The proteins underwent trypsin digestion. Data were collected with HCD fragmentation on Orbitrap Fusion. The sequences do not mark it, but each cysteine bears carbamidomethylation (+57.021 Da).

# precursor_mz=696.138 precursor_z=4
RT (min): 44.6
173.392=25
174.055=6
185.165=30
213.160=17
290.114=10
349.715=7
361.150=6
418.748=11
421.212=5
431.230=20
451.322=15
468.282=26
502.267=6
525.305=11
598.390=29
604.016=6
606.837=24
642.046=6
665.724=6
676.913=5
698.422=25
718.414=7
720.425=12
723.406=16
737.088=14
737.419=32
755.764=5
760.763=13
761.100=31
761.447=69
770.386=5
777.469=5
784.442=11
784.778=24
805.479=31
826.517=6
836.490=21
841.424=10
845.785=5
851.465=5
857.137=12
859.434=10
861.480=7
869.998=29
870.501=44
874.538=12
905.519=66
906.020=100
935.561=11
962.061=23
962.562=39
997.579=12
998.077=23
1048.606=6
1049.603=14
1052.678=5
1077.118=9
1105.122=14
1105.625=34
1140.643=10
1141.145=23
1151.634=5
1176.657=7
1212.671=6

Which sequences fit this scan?
VLW[Dioxidation]AAGGTAIAEGISHYILKPLIAER, 90%

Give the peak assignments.
185.17: a2, 213.16: b2, 349.72: y6²⁺, 361.15: internal W[Dioxidation]AA, 431.23: b3, 502.27: b4, 604.02: y16³⁺, 676.91: y11²⁺, 698.42: y6, 720.43: y12²⁺, 737.09: y21³⁺, 737.42: y21³⁺ M+1, 760.76: y22³⁺, 761.10: y22³⁺ M+1, 770.39: b8-H2O, 784.44: y23³⁺, 784.78: y23³⁺ M+1, 805.48: y14²⁺, 826.52: y7, 841.42: b9-H2O, 857.14: y24³⁺, 859.43: b9, 861.48: y15-NH3²⁺, 870.00: y15²⁺, 870.50: y15²⁺ M+1, 905.52: y16²⁺, 906.02: y16²⁺ M+1, 962.06: y17²⁺, 962.56: y17²⁺ M+1, 997.58: y18²⁺, 998.08: y18²⁺ M+1, 1052.68: y9, 1105.12: y21²⁺, 1105.63: y21²⁺ M+1, 1140.64: y22²⁺, 1141.15: y22²⁺ M+1

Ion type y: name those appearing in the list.
y6, y7, y9, y11, y12, y14, y15, y16, y17, y18, y21, y22, y23 and y24.